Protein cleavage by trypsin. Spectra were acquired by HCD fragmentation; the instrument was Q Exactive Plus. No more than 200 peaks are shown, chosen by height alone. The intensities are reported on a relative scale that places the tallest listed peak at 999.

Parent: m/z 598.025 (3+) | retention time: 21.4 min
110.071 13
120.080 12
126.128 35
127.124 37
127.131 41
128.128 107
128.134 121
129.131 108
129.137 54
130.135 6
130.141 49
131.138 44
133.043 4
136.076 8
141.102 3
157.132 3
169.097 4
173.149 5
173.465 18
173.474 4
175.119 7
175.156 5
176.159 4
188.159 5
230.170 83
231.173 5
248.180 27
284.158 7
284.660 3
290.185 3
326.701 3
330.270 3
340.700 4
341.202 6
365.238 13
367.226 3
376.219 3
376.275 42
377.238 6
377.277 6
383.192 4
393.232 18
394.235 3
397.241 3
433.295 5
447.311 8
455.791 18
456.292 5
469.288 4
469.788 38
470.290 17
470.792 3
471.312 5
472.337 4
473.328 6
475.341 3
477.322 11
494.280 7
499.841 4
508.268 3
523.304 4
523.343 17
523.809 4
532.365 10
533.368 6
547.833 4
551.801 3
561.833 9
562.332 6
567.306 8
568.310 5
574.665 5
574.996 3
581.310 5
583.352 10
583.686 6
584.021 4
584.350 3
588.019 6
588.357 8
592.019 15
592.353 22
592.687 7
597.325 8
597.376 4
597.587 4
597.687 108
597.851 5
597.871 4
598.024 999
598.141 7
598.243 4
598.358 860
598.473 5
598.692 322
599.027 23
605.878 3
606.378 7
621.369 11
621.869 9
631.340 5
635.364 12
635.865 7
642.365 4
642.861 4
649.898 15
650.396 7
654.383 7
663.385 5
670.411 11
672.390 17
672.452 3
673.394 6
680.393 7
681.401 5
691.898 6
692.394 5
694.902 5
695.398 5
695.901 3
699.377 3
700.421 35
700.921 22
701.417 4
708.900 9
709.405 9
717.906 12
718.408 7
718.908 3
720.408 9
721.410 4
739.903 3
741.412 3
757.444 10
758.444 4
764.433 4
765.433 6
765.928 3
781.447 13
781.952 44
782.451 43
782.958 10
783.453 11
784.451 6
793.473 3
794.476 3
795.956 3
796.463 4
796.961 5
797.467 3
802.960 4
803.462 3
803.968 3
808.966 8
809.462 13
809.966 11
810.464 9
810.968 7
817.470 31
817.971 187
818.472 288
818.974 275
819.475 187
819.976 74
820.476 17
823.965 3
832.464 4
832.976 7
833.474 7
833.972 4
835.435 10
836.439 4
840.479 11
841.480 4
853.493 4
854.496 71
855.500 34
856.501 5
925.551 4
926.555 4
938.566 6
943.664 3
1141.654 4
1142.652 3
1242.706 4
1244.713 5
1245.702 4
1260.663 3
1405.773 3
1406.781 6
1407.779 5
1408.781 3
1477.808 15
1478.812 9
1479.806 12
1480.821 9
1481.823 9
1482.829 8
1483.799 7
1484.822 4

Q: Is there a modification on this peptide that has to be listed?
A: Yes, it has a TMT 6/10/11-plex tag on the N-terminus, a TMT 6/10/11-plex tag on K4 and a TMT 6/10/11-plex tag on K9.

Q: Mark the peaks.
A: y1 +K(tmt) (376.275), y2 +F (523.343), y3 +F (670.411), y4 +S (757.444), y5 +P (854.496), y6(2+) +K(tmt) (606.378), y7(2+) +S (649.898), y8(2+) +T (700.421), b1 +(tmt)-Y (393.232), b2 +T (494.280), b3 +S (581.310), b4 +K(tmt) (938.566), b4(2+) (469.788), b6(2+) +PS (561.833), b7(2+) +F (635.364), b8(2+) +F (708.900), a1 (365.238), precursor-18(3+) (592.019), precursor-17(3+) (592.353), precursor(3+) (598.024), imm(F) (120.080), imm(Y) (136.076), cleaved tag (230.170), reporter ion (126.128), reporter ion (127.124), reporter ion (127.131), reporter ion (128.128), reporter ion (128.134), reporter ion (129.131), reporter ion (129.137), reporter ion (130.135), reporter ion (130.141), reporter ion (131.138), cleaved tag M+1 (231.173), y1 M+1 (377.277), b1 M+1 (394.235), b4(2+) M+1 (470.290), b4(2+) M+2 (470.792), b6(2+) M+1 (562.332), precursor-17(3+) M+1 (592.687), precursor(3+) M+1 (598.358), precursor(3+) M+2 (598.692), precursor(3+) M+3 (599.027), b7(2+) M+1 (635.865), y7(2+) M+1 (650.396), y8(2+) M+1 (700.921), y8(2+) M+2 (701.417), b8(2+) M+1 (709.405), y4 M+1 (758.444), y5 M+1 (855.500), y5 M+2 (856.501)

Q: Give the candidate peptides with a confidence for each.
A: (tmt)-YTSK(tmt)PSFFK(tmt), 0.99

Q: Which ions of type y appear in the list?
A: y1, y2, y3, y4, y5, y6, y7 and y8.

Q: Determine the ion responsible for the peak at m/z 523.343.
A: It is y2 at m/z 523.343: the last 2 residues (FK), charge 1+.

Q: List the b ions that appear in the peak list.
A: b1, b2, b3, b4, b6, b7 and b8.